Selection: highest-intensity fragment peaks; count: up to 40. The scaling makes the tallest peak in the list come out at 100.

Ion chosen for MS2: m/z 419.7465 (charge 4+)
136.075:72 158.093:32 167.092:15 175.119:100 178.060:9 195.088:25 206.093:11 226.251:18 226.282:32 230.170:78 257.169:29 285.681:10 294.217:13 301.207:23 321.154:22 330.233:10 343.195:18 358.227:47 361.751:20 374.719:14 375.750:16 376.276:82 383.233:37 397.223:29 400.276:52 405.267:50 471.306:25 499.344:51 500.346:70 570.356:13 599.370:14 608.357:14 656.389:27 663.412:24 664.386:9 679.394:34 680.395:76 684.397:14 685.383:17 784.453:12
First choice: [+229.1629]-QLQGHVVDGHK[+229.1629]
How sure: 99%
Close rivals: none
Elemental formula: C68[13C]8H124N20[15N]2O20; Calculated mass: 1674.9571 Da; Bond coverage: 10 of 10; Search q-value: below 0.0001; Protein: Probable RNA-binding protein 19 (RBM19, Q9Y4C8); Taxon: Homo sapiens; Stretches of unproven order: none
Fragment annotation:
136.075 72 n/a
158.093 32 n/a
167.092 15 n/a
175.119 100 n/a
178.060 9 n/a
195.088 25 n/a
206.093 11 n/a
226.251 18 n/a
226.282 32 n/a
230.170 78 whole tag
257.169 29 y2++
285.681 10 y3++
294.217 13 n/a
301.207 23 n/a
321.154 22 n/a
330.233 10 a1
343.195 18 y4++
358.227 47 b1
361.751 20 n/a
374.719 14 n/a
375.750 16 n/a
376.276 82 y1
383.233 37 n/a
397.223 29 b5++
400.276 52 n/a
405.267 50 n/a
471.306 25 b2
499.344 51 n/a
500.346 70 n/a
570.356 13 y3
599.370 14 b3
608.357 14 n/a
656.389 27 b4
663.412 24 n/a
664.386 9 n/a
679.394 34 n/a
680.395 76 n/a
684.397 14 n/a
685.383 17 y4
784.453 12 y5

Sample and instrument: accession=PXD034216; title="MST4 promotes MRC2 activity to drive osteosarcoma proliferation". The biological source of the sample is Homo sapiens. The sample: strain: SaOS-2; material: osteosarcoma cells; tmt mix: MST4 overexpression and empty vector control, three replicates each. Protein digestion was performed with trypsin. Recorded with HCD fragmentation (instrument: Orbitrap Fusion).